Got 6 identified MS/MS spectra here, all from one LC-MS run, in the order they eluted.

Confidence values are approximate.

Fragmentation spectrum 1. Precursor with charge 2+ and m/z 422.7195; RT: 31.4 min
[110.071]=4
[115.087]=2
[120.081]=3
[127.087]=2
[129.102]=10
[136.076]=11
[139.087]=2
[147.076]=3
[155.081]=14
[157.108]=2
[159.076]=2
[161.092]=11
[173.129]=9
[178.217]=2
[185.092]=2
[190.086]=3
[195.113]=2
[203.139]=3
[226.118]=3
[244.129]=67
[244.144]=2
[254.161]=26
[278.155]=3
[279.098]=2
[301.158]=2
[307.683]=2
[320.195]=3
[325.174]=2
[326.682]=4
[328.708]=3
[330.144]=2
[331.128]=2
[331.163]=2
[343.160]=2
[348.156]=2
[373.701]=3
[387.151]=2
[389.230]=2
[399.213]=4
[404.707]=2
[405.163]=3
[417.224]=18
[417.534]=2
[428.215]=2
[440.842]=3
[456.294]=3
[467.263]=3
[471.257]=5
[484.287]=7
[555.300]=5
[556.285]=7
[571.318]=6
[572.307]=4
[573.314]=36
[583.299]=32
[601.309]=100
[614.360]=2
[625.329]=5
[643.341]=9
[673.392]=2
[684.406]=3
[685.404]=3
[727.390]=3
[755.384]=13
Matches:
1) RPYPSPGA (99%)
Calculated monoisotopic mass: 843.4239 Da
Precursor error: +0.6 ppm
Intensity explained: 68%
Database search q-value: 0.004
Source protein: Polyglutamine-binding protein 1 (PQBP1, O60828)
Location: 243-250
Fragment matches:
147.08 → y(2)
244.13 → y(3)
331.16 → y(4)
428.22 → y(5)
254.16 → b(2)
417.22 → b(3)
601.31 → b(5)
301.16 → b(5)^2
755.38 → b(7)
226.12 → y(3)-18
399.21 → b(3)-18
583.30 → b(5)-18
389.23 → a(3)
573.31 → a(5)
727.39 → a(7)
127.09 → internal-PG-28
155.08 → internal-PG
185.09 → internal-PS
330.14 → internal-YPS-18
348.16 → internal-YPS
136.08 → imm. Y

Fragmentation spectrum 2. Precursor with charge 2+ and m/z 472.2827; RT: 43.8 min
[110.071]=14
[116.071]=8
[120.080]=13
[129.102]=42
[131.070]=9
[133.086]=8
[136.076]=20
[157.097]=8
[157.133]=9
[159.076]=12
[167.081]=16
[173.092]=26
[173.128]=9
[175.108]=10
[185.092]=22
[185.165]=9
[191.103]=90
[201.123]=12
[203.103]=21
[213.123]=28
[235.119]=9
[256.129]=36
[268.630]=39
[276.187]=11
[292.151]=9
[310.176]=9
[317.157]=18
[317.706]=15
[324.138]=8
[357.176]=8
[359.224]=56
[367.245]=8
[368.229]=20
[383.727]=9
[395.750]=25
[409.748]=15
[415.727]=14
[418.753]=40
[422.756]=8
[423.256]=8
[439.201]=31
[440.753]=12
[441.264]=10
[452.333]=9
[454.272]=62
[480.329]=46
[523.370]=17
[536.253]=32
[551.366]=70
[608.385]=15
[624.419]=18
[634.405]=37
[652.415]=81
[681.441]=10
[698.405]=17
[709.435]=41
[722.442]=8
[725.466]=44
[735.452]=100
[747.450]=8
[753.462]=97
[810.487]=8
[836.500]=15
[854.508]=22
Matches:
1) RPLLATTTA (99%)
Calculated monoisotopic mass: 942.5498 Da
Precursor error: +1.1 ppm
Intensity explained: 53%
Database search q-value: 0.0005
Source protein: Histone-lysine N-methyltransferase SETD2 (SETD2, Q9BYW2)
Location: 154-162
Fragment matches:
191.10 → y(2)
292.15 → y(3)
367.25 → b(3)
480.33 → b(4)
551.37 → b(5)
276.19 → b(5)^2
652.42 → b(6)
753.46 → b(7)
854.51 → b(8)
173.09 → y(2)-18
634.41 → b(6)-18
317.71 → b(6)-18^2
735.45 → b(7)-18
368.23 → b(7)-18^2
836.50 → b(8)-18
418.75 → b(8)-18^2
452.33 → a(4)
523.37 → a(5)
624.42 → a(6)
725.47 → a(7)
175.11 → internal-TT-28
185.09 → internal-TT-18
203.10 → internal-TT

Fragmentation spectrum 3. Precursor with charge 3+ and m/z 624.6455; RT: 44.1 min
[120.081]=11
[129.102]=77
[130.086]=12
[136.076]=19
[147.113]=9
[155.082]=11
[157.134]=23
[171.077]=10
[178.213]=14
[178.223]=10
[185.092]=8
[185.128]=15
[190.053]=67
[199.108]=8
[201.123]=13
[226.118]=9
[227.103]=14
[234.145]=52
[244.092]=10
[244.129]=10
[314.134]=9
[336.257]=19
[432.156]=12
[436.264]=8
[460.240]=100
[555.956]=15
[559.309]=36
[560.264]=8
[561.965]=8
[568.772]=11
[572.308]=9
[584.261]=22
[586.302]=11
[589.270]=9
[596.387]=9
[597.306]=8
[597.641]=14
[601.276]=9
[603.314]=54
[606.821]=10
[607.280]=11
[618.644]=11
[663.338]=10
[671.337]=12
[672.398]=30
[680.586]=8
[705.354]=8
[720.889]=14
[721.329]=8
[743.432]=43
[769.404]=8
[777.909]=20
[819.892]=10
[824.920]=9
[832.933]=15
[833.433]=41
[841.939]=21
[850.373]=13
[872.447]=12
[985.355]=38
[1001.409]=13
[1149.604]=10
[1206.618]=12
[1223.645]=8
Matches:
1) (ac)-M(ox)QNYKYDKAIVPESK (99%)
Calculated monoisotopic mass: 1870.9135 Da
Precursor error: +0.6 ppm
Intensity explained: 65%
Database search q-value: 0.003
Source protein: Phospholipid phosphatase 3 (PLPP3, O14495)
Location: 1-15
Fragment matches:
147.11 → y(1)
234.15 → y(2)
460.24 → y(4)
559.31 → y(5)
672.40 → y(6)
743.43 → y(7)
436.26 → y(8)^2
1149.60 → y(10)
720.89 → y(12)^2
777.91 → y(13)^2
841.94 → y(14)^2
190.05 → b(1)
432.16 → b(3)
1001.41 → b(7)
819.89 → b(13)^2
129.10 → y(1)-18
130.09 → y(1)-17
769.40 → y(13)-17^2
832.93 → y(14)-18^2
833.43 → y(14)-17^2
603.31 → prec-64^3
618.64 → prec-18^3
157.13 → internal-AI-28
185.13 → internal-AI
199.11 → internal-PE-28
227.10 → internal-PE
244.13 → internal-DK
314.13 → internal-PES
136.08 → imm. Y

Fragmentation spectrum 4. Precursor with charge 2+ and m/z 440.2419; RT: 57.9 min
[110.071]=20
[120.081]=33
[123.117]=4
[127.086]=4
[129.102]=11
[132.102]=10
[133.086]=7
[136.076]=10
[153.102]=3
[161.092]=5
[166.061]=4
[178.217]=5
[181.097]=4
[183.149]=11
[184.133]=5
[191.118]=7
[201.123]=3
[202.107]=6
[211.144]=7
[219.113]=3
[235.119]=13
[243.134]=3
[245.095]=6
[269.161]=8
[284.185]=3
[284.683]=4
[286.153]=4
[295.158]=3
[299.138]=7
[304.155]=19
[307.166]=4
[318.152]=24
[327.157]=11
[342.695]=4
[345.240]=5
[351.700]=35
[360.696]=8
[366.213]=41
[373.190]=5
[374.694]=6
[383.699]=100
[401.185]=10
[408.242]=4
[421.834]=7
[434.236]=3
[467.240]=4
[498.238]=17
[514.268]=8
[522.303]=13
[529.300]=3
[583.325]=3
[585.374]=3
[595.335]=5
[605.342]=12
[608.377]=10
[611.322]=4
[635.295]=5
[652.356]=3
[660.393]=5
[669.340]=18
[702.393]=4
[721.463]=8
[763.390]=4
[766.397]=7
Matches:
1) LPM(ox)GVPHI (99%)
Calculated monoisotopic mass: 878.4684 Da
Precursor error: +1.0 ppm
Intensity explained: 54%
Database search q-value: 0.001
Source protein: Cytochrome P450 2B6 (CYP2B6, P20813)
Location: 363-370
Fragment matches:
132.10 → y(1)
269.16 → y(2)
366.21 → y(3)
522.30 → y(5)
669.34 → y(6)
766.40 → y(7)
383.70 → y(7)^2
211.14 → b(2)
514.27 → b(5)
611.32 → b(6)
374.69 → b(7)^2
605.34 → y(6)-64
702.39 → y(7)-64
351.70 → y(7)-64^2
183.15 → a(2)
583.33 → a(6)
408.24 → prec-64^2
401.19 → internal-PM(ox)GV
498.24 → internal-PM(ox)GVP
635.30 → internal-PM(ox)GVPH
110.07 → imm. H

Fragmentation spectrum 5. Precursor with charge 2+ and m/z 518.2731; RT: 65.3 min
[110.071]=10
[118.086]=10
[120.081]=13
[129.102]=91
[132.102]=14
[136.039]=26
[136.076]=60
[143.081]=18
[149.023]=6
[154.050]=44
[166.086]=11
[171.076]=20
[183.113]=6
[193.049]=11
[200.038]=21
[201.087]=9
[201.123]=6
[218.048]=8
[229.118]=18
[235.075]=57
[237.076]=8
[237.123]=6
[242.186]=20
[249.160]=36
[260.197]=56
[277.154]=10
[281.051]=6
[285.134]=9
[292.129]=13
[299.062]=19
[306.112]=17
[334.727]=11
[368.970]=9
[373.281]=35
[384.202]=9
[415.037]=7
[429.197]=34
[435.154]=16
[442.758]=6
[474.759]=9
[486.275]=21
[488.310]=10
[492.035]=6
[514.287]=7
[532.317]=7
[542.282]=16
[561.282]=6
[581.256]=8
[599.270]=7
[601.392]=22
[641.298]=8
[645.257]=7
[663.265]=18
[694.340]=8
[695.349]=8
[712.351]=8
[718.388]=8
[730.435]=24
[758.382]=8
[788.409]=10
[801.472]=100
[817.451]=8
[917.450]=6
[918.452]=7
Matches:
1) SM(ox)AELDIKL (99%)
Calculated monoisotopic mass: 1034.5318 Da
Precursor error: -0.1 ppm
Intensity explained: 44%
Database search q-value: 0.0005
Source protein: RAD50-interacting protein 1 (RINT1, Q6NUQ1)
Location: 193-201
Fragment matches:
132.10 → y(1)
260.20 → y(2)
373.28 → y(3)
488.31 → y(4)
601.39 → y(5)
730.44 → y(6)
801.47 → y(7)
474.76 → y(8)^2
235.08 → b(2)
306.11 → b(3)
435.15 → b(4)
663.27 → b(6)
242.19 → y(2)-18
442.76 → y(8)-64^2
171.08 → b(2)-64
599.27 → b(6)-64
645.26 → b(6)-18
712.35 → b(7)-64
486.28 → prec-64^2
429.20 → internal-AELD

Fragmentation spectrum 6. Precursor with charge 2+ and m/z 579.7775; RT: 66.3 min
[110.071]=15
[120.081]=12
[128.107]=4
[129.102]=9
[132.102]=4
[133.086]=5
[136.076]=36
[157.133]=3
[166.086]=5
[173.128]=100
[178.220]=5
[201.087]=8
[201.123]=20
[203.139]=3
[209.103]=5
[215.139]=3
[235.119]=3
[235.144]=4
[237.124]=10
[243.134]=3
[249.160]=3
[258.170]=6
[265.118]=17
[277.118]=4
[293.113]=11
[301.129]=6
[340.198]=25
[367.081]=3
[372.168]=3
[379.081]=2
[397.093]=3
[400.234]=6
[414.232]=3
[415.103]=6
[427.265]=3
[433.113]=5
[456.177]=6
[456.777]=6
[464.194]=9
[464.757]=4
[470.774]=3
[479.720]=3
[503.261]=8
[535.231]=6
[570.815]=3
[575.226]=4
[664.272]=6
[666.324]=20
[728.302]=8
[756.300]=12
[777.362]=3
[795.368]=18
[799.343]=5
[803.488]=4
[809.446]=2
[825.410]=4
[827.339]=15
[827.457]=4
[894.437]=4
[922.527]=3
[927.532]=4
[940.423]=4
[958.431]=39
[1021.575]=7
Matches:
1) SIYEYYHAL (99%)
Calculated monoisotopic mass: 1157.5393 Da
Precursor error: +1.0 ppm
Intensity explained: 63%
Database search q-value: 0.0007
Source protein: Hypoxia-inducible factor 1-alpha (HIF1A, Q16665)
Location: 274-282
Fragment matches:
132.10 → y(1)
203.14 → y(2)
340.20 → y(3)
503.26 → y(4)
666.32 → y(5)
795.37 → y(6)
958.43 → y(7)
479.72 → y(7)^2
201.12 → b(2)
777.36 → y(6)-18
940.42 → y(7)-18
173.13 → a(2)
209.10 → internal-HA
265.12 → internal-YE-28
293.11 → internal-YE
301.13 → internal-YH
372.17 → internal-YHA
456.18 → internal-YEY
464.19 → internal-YYH
535.23 → internal-YYHA
110.07 → imm. H
136.08 → imm. Y

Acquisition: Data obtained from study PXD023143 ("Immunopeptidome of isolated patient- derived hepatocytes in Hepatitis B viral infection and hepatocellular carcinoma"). The sample was prepared from Homo sapiens. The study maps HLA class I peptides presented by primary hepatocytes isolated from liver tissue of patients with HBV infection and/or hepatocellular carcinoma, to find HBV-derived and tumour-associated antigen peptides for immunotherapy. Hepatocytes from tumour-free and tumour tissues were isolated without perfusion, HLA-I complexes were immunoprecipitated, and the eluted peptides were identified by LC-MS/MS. Sample conditions: extract: HLA-I bound peptides (immunoprecipitation). Was there a digestion step? No, the peptides were measured without protease treatment. Run on Orbitrap Fusion Lumos, fragmented with HCD.